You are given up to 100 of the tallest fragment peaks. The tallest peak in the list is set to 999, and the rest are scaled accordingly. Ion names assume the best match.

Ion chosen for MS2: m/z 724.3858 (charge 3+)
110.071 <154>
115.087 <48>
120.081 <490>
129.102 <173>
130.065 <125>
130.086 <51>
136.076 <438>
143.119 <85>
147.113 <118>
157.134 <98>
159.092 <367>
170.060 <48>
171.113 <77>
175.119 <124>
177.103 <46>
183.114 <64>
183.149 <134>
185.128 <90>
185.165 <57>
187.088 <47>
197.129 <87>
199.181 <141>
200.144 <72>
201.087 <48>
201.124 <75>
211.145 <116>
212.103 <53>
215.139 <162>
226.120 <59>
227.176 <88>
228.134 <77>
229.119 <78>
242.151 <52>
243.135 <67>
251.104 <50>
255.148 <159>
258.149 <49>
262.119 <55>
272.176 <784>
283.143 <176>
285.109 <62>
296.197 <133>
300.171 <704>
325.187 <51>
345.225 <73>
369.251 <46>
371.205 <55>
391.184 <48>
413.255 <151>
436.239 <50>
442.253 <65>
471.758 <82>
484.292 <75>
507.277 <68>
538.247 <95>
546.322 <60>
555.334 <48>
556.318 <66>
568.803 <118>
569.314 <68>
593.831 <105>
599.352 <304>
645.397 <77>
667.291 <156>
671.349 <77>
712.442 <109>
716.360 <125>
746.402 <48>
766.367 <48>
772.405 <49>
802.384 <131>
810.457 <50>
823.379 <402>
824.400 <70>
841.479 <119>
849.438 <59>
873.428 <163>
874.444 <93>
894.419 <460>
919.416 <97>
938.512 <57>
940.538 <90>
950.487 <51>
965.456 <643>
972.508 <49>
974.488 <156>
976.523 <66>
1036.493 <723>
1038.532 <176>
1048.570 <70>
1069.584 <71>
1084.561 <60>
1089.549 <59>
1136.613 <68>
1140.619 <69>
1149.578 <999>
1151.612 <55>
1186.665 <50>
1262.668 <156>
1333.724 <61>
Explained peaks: 175.119 -> y1 | 345.225 -> y3 | 556.318 -> y5 | 671.349 -> y6 | 802.384 -> y7 | 873.428 -> y8 | 974.488 -> y9 | 849.438 -> y17++ | 772.405 -> b8 | 1084.561 -> b12 | 129.102 -> a2
Peptide: VGM(ox)GLGLQVAAALTAMDNPLGR
Estimated confidence: highly likely
Alternative assignments: none found
Theoretical neutral mass: 2170.1238 Da
Mass error: +5.4 ppm
Intensity explained: 8%
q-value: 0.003
Protein: Thymidine phosphorylase (Tymp, Q5FVR2)
Apparently also in the isolation window: WLLAAAGVEFDEK (2+, m/z 724.88): 147.113 -> y1 | 300.171 -> b2 | 391.184 -> y3 | 413.255 -> b3 | 484.292 -> b4 | 555.334 -> b5 | 667.291 -> y5 | 766.367 -> y6 | 823.379 -> y7 | 894.419 -> y8 | 965.456 -> y9 | 1036.493 -> y10 | 1149.578 -> y11 | 1262.668 -> y12

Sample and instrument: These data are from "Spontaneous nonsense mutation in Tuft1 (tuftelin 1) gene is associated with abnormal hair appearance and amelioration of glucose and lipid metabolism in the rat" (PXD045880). This one is from Rattus norvegicus. Sample conditions: strain: BXH6 recombinant inbred; material: liver; genotype: Tuft1 nonsense mutant. The sample was digested using trypsin. Fragmentation was carried out by HCD, with Orbitrap Exploris 480 as the instrument.